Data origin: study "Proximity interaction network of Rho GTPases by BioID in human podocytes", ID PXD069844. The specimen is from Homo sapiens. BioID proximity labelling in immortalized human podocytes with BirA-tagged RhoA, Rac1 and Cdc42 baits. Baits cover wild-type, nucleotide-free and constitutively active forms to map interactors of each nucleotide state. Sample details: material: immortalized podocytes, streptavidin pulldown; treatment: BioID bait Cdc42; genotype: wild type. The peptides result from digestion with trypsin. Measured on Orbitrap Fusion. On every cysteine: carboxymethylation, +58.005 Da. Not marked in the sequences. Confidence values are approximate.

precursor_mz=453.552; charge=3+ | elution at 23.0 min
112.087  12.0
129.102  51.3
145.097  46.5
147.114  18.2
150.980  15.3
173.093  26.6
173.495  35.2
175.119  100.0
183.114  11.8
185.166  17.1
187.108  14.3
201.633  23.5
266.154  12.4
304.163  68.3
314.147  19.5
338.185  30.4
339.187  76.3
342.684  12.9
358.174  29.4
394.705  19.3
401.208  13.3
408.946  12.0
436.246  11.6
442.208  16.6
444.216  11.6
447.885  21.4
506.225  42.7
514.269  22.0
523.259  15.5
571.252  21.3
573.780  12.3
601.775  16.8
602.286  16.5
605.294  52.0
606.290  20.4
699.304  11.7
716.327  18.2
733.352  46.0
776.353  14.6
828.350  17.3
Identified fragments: none
ID: not identified